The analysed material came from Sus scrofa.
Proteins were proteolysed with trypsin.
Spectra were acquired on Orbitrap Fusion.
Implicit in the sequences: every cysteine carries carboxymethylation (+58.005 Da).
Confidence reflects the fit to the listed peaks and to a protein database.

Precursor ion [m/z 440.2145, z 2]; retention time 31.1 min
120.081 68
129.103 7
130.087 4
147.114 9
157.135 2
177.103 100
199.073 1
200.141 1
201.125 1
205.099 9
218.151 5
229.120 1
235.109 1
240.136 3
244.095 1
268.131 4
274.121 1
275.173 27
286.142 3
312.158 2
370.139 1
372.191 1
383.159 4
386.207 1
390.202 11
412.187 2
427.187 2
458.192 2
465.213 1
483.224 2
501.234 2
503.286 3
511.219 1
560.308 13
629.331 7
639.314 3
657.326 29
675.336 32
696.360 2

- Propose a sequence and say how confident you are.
  GFS(fo)GLDGAK 0.90

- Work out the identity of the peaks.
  {"147.114": "y1", "218.151": "y2", "275.173": "y3", "390.202": "y4", "503.286": "y5", "560.308": "y6", "675.336": "y7", "205.099": "b2", "129.103": "y1-H2O", "130.087": "y1-NH3", "200.141": "y2-H2O", "201.125": "y2-NH3", "372.191": "y4-H2O", "657.326": "y7-H2O", "177.103": "a2", "229.120": "internal LD", "244.095": "internal DGA", "268.131": "internal S(fo)GL-H2O", "286.142": "internal S(fo)GL", "120.081": "imm. F"}

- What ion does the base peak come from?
  mz=177.103; ion=a2; description=the first 2 residues (GF), charge 1+, minus CO

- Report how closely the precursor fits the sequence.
  +1.2 ppm, based on a calculated m/z of 440.2140.